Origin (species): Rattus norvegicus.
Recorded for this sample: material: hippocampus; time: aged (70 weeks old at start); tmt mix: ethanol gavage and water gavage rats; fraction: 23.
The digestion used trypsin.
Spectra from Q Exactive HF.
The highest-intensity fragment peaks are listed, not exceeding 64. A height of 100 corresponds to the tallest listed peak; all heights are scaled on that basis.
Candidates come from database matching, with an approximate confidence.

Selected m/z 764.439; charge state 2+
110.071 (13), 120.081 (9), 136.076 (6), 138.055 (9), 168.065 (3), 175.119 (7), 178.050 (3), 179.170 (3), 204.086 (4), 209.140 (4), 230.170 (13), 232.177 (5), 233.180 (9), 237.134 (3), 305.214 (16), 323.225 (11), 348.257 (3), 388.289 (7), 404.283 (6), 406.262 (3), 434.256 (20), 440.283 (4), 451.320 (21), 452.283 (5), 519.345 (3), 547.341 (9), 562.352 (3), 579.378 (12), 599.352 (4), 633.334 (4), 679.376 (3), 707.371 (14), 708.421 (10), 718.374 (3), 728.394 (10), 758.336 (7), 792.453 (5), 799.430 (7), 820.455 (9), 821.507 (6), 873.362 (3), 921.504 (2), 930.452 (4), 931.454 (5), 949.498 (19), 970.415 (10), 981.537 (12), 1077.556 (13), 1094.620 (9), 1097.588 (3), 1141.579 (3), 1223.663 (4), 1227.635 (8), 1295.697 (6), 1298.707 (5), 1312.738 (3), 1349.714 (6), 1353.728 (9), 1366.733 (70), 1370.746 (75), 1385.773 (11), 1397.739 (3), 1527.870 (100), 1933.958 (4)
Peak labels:
451.320 y1 +K[+304.2071]
579.378 y2 +Q
708.421 y3 +E
821.507 y4 +L
981.537 y5 +C[+57.0215]
1094.620 y6 +I
434.256 b1 +[+304.2071]-E
547.341 b2 +I
707.371 b3 +C[+57.0215]
820.455 b4 +L
949.498 b5 +E
1077.556 b6 +Q
562.352 y2-NH3
406.262 a1
519.345 a2
679.376 a3
921.504 a5
1527.870 precursor
305.214 tag ion
Assignment: [+304.2071]-EIC[+57.0215]LEQK[+304.2071], 0.99
Elemental formula: C54[13C]14H116N12[15N]4O20S
Bond coverage: 6 of 6
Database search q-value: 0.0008
Measured neutral mass: 1526.863 Da
Stretches of unproven order: none